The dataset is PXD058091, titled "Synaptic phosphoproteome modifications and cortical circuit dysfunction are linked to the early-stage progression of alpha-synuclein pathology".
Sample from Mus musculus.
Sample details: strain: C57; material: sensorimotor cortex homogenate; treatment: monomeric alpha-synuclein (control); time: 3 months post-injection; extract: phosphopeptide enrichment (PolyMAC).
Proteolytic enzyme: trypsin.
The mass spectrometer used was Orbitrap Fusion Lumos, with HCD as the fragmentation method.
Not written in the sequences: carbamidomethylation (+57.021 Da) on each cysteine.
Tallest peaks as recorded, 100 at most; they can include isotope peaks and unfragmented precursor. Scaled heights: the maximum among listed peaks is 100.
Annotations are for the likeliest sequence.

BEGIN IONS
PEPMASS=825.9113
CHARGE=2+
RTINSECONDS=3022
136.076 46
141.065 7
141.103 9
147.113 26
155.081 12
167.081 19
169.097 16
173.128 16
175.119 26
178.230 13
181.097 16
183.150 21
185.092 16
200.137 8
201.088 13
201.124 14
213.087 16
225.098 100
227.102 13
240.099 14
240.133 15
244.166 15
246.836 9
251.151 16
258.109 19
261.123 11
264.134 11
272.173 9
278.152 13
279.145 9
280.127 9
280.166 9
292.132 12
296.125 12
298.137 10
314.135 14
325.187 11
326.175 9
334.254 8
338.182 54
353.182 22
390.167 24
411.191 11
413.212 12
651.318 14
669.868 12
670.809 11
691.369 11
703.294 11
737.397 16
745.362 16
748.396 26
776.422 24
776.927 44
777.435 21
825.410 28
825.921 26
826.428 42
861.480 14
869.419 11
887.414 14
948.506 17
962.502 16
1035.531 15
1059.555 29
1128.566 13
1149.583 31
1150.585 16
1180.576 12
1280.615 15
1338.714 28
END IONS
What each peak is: 175.119 = y1, 240.099 = b2-H2O, 258.109 = b2, 353.182 = b3-H2O, 691.369 = y7, 703.294 = b6, 748.396 = y8, 861.480 = y9, 948.506 = y10, 1035.531 = y11, 1149.583 = y12, 1150.585 = y12 M+1, 1280.615 = y13
Interpretation: EQLMNSSLGSGTASLR
Certainty: 99%
Molecular formula: C66H115N21O26S | Precursor error: +2.3 ppm | Matched intensity: 18% | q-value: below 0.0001 | From protein: Disks large homolog 4 (Dlg4, Q62108) | Protein positions: 409-424 | Species: Mus musculus